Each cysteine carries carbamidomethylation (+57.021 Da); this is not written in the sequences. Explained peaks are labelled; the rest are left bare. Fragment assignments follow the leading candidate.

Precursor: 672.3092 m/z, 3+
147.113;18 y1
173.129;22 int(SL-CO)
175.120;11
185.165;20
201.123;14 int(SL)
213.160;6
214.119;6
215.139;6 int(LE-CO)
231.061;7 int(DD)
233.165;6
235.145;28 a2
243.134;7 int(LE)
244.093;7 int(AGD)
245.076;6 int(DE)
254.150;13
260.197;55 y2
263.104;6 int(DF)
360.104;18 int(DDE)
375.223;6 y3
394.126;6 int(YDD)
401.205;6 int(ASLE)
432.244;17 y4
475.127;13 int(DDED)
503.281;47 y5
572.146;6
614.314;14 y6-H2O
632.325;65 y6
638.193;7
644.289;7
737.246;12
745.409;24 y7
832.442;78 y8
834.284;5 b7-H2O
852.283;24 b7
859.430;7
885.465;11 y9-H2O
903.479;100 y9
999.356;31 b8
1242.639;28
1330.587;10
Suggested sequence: VYDDEDDFIASLEAGDIK - 0.99
PTMs: none; Elemental formula: C88H131N19O35; Calculated mass: 2013.9055 Da; Explained intensity: 82%; Backbone bonds with an ion: 11 of 17; Stretches of unproven order: V1-D7

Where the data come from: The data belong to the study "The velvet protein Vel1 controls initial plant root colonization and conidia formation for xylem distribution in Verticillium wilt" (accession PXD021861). organism=Verticillium dahliae JR2. The study characterises the four velvet proteins of the plant-pathogenic fungus Verticillium dahliae (Vel1, Vel2, Vel3, Vos1) in development, secondary metabolism and tomato infection. For the proteomics part, GFP-tagged velvet proteins were affinity-purified from vegetative mycelium with GFP-Trap beads and compared with free GFP and wild-type controls to find interaction partners. The sample: strain: JR2; material: mycelium; medium: potato dextrose medium; time: 72 h growth; extract: GFP-Trap affinity pull-down. Protease used: trypsin. Acquisition was done on Q Exactive HF. Fragment m/z values are singly charged equivalents where a charge could be assigned, and as recorded otherwise.